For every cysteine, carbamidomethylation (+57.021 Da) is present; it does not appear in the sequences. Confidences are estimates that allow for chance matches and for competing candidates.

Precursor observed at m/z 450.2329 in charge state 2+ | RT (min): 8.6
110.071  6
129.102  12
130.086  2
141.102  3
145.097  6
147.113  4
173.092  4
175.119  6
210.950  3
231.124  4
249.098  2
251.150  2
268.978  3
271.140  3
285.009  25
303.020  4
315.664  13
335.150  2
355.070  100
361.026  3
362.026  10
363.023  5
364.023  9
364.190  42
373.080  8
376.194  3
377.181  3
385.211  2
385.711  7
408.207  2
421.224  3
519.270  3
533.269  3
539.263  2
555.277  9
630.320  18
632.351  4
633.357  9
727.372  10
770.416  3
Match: TAPPAEGTR
How sure: 0.98
Modifications: none | Formula: C37H62N12O14 | Matched intensity: 28% | Bond coverage: 4 of 8 | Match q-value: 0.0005 | Residues the ladder does not order: T1-A2, A5-T8
Interpreted peaks: 175.12 is y1, 533.27 is y5, 630.32 is y6, 315.66 is y6^2+, 727.37 is y7, 364.19 is y7^2+, 173.09 is b2, 145.10 is a2

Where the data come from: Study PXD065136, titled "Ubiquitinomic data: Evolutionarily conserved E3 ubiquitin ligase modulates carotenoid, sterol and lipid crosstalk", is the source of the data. The origin of the sample is Phaffia rhodozyma. Digestion: trypsin. Instrument = Q Exactive HF-X; fragmentation = HCD.